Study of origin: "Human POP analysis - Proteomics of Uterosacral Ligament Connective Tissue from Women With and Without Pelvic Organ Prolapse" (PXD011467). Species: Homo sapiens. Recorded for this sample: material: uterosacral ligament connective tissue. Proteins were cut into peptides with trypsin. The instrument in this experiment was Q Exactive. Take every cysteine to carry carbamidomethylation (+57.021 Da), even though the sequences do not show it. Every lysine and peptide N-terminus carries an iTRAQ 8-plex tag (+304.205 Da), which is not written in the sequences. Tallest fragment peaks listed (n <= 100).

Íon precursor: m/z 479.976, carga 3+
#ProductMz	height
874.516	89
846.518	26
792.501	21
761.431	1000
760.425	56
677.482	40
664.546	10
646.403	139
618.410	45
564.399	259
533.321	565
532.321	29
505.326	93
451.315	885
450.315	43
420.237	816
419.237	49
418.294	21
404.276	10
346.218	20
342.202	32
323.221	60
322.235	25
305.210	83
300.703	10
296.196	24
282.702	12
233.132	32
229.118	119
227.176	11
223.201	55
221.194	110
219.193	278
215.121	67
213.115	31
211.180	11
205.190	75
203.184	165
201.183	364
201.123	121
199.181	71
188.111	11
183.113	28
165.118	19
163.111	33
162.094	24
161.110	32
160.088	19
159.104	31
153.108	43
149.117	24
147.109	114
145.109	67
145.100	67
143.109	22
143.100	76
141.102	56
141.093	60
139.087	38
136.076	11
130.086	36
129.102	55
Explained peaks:
761.431	b4
451.315	y1
420.237	b1
533.321	b2
564.399	y2
646.403	b3
201.123	internal LD-CO
229.118	internal LD
505.326	a2
874.516	b5
305.210	tag ion
199.181	internal LL-CO
618.410	a3
677.482	y3
342.202	internal LLD
846.518	a5
792.501	y4
282.702	y2(2+)
227.176	internal LL
Interpretation: DLLDLIK
Match confidence: 0.50
Runners-up: DIIDIIK (confidence 0.50)